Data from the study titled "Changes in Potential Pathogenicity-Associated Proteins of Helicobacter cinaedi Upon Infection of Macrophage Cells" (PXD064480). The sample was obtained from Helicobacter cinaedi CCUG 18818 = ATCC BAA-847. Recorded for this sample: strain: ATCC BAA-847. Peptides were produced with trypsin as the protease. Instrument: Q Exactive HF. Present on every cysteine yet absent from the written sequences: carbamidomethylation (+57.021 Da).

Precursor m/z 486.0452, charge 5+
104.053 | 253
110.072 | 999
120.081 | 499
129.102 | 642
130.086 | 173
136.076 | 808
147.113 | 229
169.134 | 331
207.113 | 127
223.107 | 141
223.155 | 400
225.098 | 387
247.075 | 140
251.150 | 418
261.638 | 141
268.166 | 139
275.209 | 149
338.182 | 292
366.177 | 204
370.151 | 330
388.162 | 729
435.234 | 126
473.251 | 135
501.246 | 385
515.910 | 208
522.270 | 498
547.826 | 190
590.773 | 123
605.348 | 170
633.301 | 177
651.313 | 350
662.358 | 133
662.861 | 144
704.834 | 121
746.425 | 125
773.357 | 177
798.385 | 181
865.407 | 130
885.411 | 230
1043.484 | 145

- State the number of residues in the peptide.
  It has 21 residues.

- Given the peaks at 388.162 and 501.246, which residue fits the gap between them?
  Gap 113.084: leucine or isoleucine (L/I), residue mass 113.084.

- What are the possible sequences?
  YSHIPVALHLDHGTSFESCKK (99%)

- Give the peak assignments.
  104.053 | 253 [?]
110.072 | 999 [imm(H)]
120.081 | 499 [imm(F)]
129.102 | 642 [y1-H2O]
130.086 | 173 [y1-NH3]
136.076 | 808 [imm(Y)]
147.113 | 229 [y1]
169.134 | 331 [?]
207.113 | 127 [?]
223.107 | 141 [a2]
223.155 | 400 [int(HI-CO)]
225.098 | 387 [int(SH)]
247.075 | 140 [?]
251.150 | 418 [int(HI)]
261.638 | 141 [y4^2]
268.166 | 139 [int(PVA)]
275.209 | 149 [y2]
338.182 | 292 [int(SHI)]
366.177 | 204 [int(HLD)]
370.151 | 330 [b3-H2O]
388.162 | 729 [b3]
435.234 | 126 [y3]
473.251 | 135 [a4]
501.246 | 385 [b4]
515.910 | 208 [y13^3]
522.270 | 498 [y4]
547.826 | 190 [?]
590.773 | 123 [y10^2]
605.348 | 170 [?]
633.301 | 177 [y5-H2O]
651.313 | 350 [y5]
662.358 | 133 [?]
662.861 | 144 [?]
704.834 | 121 [y12^2]
746.425 | 125 [?]
773.357 | 177 [y13^2]
798.385 | 181 [y6]
865.407 | 130 [y15^2]
885.411 | 230 [y7]
1043.484 | 145 [y9]